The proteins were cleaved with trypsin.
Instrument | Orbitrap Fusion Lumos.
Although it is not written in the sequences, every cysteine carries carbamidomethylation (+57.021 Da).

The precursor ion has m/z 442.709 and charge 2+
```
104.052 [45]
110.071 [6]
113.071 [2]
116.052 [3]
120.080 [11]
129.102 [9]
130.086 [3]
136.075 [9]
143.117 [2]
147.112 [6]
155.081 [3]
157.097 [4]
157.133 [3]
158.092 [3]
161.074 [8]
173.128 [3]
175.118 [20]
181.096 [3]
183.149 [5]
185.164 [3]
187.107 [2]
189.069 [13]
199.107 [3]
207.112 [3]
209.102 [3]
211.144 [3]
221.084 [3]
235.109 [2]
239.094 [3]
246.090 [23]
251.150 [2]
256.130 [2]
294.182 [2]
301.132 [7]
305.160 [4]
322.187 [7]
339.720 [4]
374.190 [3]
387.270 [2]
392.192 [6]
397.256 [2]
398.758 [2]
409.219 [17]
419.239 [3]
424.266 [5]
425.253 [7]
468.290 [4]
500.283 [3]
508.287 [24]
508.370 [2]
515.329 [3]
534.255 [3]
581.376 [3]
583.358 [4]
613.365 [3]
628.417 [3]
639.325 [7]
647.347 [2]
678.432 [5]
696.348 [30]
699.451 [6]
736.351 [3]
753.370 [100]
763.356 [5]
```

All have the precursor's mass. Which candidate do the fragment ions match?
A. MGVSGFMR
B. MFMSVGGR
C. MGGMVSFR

Best fit: C

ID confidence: secure, 99%
Peak assignments:
- 104.052: Imm-M
- 120.080: Imm-F
- 158.092: y1-NH3
- 161.074: a2
- 175.118: y1
- 187.107: internal VS
- 189.069: b2
- 207.112: internal SF-CO
- 235.109: internal SF
- 246.090: b3
- 305.160: y2-NH3
- 322.187: y2
- 392.192: y3-NH3
- 409.219: y3
- 508.287: y4
- 639.325: y5
- 696.348: y6
- 753.370: y7